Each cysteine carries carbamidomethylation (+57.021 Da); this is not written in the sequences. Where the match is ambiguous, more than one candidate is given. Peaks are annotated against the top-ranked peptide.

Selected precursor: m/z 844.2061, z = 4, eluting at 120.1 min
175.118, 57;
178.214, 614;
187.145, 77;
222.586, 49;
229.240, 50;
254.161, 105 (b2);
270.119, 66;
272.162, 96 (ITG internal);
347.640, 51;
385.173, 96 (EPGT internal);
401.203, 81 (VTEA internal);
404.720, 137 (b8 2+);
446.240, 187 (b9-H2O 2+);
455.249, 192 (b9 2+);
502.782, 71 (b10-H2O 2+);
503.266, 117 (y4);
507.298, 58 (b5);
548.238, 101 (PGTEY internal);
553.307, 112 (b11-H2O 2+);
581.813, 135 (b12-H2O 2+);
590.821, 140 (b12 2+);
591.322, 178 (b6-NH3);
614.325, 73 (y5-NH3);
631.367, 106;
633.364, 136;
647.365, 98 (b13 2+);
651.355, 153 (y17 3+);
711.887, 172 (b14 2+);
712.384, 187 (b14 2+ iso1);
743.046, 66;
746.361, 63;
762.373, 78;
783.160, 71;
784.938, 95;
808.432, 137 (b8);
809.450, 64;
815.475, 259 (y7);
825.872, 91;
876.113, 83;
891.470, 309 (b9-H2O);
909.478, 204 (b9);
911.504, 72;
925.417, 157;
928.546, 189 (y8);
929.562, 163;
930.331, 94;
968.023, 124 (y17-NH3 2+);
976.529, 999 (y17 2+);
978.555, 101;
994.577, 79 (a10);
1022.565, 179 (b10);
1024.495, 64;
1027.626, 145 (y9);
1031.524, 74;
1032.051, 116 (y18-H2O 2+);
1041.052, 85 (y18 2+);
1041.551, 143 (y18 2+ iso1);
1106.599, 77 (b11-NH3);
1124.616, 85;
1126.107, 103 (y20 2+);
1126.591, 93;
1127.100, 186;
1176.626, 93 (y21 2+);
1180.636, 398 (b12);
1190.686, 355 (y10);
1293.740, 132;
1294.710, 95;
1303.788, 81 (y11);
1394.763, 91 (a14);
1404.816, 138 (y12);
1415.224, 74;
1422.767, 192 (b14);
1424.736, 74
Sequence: PRPGVTEATITGLEPGTEYTIYVIALKNNQK
Confidence: 99%
Mods: none
Chemical formula: C151H245N39O48
Monoisotopic mass: 3372.7929 Da
Precursor mass error: +0.7 ppm
Matched intensity: 68%
Bonds covered: 16 of 30
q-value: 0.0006
Species: Macaca mulatta
Observed mass: 3372.795 Da
Stretches of unproven order: P1-R2, P3-V5, T6-A8, P15-Y19, A25-K27, N28-K31

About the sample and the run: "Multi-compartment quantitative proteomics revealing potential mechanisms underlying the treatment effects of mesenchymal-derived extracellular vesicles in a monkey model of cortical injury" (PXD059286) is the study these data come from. organism=Macaca mulatta. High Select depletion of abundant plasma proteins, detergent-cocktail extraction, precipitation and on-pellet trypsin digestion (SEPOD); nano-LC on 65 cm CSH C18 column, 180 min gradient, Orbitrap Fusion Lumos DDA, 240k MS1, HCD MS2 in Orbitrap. Conditions of this sample: material: depleted plasma; health: cortical injury of primary motor cortex; time: 14 days after injury (before second infusion). The peptides result from digestion with trypsin. Peptides were fragmented with HCD and the spectra were recorded on Orbitrap Fusion Lumos.